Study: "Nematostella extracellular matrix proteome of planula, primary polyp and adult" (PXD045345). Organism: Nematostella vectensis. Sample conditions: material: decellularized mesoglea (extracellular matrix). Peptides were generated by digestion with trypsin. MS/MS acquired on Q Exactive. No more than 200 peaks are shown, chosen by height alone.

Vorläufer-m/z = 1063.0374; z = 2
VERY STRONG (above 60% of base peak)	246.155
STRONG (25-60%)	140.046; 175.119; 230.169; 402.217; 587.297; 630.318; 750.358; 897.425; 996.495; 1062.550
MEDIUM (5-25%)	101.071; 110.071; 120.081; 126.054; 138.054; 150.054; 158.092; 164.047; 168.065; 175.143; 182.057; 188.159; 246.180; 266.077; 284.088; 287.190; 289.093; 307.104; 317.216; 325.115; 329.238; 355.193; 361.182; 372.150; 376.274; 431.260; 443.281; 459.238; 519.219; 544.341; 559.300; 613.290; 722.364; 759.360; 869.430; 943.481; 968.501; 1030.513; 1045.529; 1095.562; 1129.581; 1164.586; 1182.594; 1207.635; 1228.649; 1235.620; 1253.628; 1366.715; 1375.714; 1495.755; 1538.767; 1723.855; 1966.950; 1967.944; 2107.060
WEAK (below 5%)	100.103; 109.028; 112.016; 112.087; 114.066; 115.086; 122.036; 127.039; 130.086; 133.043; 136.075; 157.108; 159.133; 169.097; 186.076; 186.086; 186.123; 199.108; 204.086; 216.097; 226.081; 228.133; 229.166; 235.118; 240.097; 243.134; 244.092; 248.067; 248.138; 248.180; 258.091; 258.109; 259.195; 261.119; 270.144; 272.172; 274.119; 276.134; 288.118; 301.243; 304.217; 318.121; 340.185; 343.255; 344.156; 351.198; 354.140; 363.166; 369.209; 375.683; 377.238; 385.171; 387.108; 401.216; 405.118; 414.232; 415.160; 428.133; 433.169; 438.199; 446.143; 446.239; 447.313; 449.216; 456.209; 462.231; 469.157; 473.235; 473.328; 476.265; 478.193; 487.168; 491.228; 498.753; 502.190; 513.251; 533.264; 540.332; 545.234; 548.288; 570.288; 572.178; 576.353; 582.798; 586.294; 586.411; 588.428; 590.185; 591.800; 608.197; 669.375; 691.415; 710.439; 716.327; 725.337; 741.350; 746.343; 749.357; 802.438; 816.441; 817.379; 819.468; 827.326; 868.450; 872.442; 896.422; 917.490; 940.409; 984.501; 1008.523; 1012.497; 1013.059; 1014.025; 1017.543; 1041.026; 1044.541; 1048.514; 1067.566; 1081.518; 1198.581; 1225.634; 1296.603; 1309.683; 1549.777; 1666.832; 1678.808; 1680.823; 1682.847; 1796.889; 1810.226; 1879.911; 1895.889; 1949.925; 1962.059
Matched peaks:
Imm-Q	101.071
Imm-R-NH3	112.087
Imm-F	120.081
Imm-Y	136.075
y1-H2O	157.108
y1-NH3	158.092
internal-PA	169.097
y1	175.119
internal-GQ	186.086
whole tag	230.169
internal-IE	243.134
y2	246.155
a1	259.195
internal-PAT	270.144
b1	287.190
internal-ATD	288.118
internal-IEP	340.185
y3-NH3	344.156
y3	361.182
internal-PATD	385.171
b2	402.217
internal-PATDA	456.209
b3	459.238
y4	462.231
y5	533.264
a4	559.300
b4	587.297
y6-NH3	613.290
y6	630.318
a5	722.364
y7-H2O	741.350
b5	750.358
y7	759.360
a6	869.430
y8	872.442
b6	897.425
y9	943.481
a7	968.501
b7	996.495
y10-H2O	1012.497
y10	1030.513
a8	1067.566
b8	1095.562
y11	1129.581
b9-H2O	1164.586
b9	1182.594
a10	1225.634
y12	1228.649
b10-H2O	1235.620
b10	1253.628
b11	1366.715
y13	1375.714
b12	1495.755
y14	1538.767
y15	1666.832
y16	1723.855
b16	1879.911
ID: (+229.16)-GDGQYFVVSAIEPATDAR
Confidence: high, 99%
Calculated monoisotopic mass: 2124.0690 Da
Share of listed intensity explained: 55%
Cleavages seen: 17 of 17
Protein match: Elongator complex protein 1 (NEMVEDRAFT_v1g189570, A7SGD5)
Protein's organism: Nematostella vectensis
Measured neutral mass: 2124.060 Da
Stretches of unproven order: none